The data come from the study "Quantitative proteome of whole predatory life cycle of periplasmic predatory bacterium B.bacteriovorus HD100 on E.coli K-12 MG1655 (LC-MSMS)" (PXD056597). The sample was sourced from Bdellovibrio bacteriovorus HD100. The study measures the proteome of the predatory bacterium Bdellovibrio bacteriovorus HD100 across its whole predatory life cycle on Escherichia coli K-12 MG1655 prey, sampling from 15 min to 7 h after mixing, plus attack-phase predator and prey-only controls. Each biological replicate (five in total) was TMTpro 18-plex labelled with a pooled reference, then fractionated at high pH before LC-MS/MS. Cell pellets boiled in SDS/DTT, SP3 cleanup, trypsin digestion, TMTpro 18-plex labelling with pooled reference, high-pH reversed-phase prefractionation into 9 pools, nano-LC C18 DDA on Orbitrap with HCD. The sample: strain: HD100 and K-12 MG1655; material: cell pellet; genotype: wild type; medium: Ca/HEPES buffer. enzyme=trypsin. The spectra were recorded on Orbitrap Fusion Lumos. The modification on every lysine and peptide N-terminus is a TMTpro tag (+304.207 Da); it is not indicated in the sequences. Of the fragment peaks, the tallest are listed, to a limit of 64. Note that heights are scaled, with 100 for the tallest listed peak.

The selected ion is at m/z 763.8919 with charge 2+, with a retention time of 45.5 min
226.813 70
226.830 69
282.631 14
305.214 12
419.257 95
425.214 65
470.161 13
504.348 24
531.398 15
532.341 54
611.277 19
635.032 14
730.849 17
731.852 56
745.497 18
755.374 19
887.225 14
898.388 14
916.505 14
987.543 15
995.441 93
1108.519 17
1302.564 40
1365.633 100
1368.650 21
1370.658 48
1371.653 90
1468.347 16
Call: NIPSAEADSYR
Probability correct: 99%
Mods: only the fixed ones
Formula: C59[13C]7H104N16[15N]2O23
Matched intensity: 42%
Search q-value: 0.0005
Observed mass: 1525.769 Da
Ions assigned:
- y3, 425.21
- y5, 611.28
- y8, 898.39
- y9, 995.44
- y10, 1108.52
- b1, 419.26
- b2, 532.34
- b6, 916.51
- b7, 987.54
- a2, 504.35
- precursor-NH3++, 755.37
- intact tag, 305.21